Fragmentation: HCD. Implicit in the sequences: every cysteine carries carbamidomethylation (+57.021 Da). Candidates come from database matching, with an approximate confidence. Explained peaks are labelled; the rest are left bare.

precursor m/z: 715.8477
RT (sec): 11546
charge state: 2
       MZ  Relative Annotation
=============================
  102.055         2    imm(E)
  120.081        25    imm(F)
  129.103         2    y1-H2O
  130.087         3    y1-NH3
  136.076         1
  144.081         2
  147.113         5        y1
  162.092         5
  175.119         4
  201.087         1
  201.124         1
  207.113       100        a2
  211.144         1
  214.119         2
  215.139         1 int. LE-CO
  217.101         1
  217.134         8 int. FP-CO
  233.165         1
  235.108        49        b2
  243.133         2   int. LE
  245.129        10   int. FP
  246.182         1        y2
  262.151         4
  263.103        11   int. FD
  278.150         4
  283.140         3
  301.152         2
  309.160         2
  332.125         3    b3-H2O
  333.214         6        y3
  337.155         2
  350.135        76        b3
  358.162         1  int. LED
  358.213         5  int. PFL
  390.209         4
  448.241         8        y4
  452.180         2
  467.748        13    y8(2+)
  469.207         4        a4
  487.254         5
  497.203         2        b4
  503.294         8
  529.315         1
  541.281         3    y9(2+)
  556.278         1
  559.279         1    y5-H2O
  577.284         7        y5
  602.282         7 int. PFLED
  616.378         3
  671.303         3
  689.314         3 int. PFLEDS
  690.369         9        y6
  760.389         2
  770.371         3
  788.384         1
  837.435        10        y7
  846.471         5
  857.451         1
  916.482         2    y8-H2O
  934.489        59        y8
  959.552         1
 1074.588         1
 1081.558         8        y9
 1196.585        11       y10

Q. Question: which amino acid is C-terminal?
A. Lysine, K.

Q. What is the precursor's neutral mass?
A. 1429.681 Da, which is the difference m/z − 1.00728 multiplied by 2.

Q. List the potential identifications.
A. SFDFPFLEDSVK
P(correct): 0.99
Other possibilities: none
Further peaks fit a co-eluting peptide: VNSVSSGLAEEDLETLLQSR [z=3] - y1 175.119, b2 214.119, y2 262.151, b3 301.152, y3 390.209, b5 487.254, y4 503.294, y5 616.378, y7 846.471, y8 959.552, y9 1074.588